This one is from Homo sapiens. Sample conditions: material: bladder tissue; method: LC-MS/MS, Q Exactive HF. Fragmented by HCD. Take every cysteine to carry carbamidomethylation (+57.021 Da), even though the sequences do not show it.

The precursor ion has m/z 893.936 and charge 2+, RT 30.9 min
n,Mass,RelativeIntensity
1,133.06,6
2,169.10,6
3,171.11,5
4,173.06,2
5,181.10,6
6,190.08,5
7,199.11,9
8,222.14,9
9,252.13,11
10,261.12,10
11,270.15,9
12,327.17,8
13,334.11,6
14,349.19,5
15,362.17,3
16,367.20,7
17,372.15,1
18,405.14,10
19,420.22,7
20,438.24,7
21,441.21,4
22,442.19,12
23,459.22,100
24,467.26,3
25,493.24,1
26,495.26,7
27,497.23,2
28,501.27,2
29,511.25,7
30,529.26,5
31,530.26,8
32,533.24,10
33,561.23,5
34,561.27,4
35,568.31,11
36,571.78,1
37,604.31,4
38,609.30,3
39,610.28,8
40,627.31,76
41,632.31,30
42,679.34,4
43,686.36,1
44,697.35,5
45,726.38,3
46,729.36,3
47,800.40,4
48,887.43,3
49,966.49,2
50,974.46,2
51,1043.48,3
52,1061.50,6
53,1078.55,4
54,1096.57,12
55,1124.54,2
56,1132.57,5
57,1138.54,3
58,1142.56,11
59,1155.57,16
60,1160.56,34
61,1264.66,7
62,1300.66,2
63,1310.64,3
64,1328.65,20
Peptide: VKDM(ox)AAPGTSSVPAPTAGN - very strong
Elemental formula: C74H123N21O28S
Calculated mass: 1785.8567 Da
Backbone bonds with an ion: 13 of 18
Source protein: Probable ATP-dependent RNA helicase DDX46 (DDX46, Q7L014)
Residues: 827-845
Organism: Homo sapiens
Measured neutral mass: 1785.857 Da
Order taken from the database: V1-A5, G8-T9
Ion assignments: 133.06 = y1, 190.08 = y2, 261.12 = y3, 362.17 = y4, 459.22 = y5, 530.26 = y6, 627.31 = y7, 726.38 = y8, 1155.57 = y13, 561.27 = b5, 632.31 = b6, 729.36 = b7, 887.43 = b9, 974.46 = b10, 1061.50 = b11, 1160.56 = b12, 1328.65 = b14, 173.06 = y2-NH3, 441.21 = y5-H2O, 442.19 = y5-NH3, 609.30 = y7-H2O, 610.28 = y7-NH3, 1138.54 = y13-NH3, 568.31 = b6-CH4SO, 1043.48 = b11-H2O, 1096.57 = b12-CH4SO, 1142.56 = b12-H2O, 571.78 = b12-H2O++, 1264.66 = b14-CH4SO, 1310.64 = b14-H2O, 604.31 = a6, 1132.57 = a12, 1300.66 = a14, 169.10 = int. AP, 171.11 = int. PT-CO, 181.10 = int. PT-H2O, 199.11 = int. PT, 252.13 = int. APT-H2O, 270.15 = int. APT, 327.17 = int. APGT, 334.11 = int. DM(ox)A, 367.20 = int. PAPT, 405.14 = int. DM(ox)AA, 438.24 = int. PAPTA, 495.26 = int. PAPTAG, 529.26 = int. PGTSSV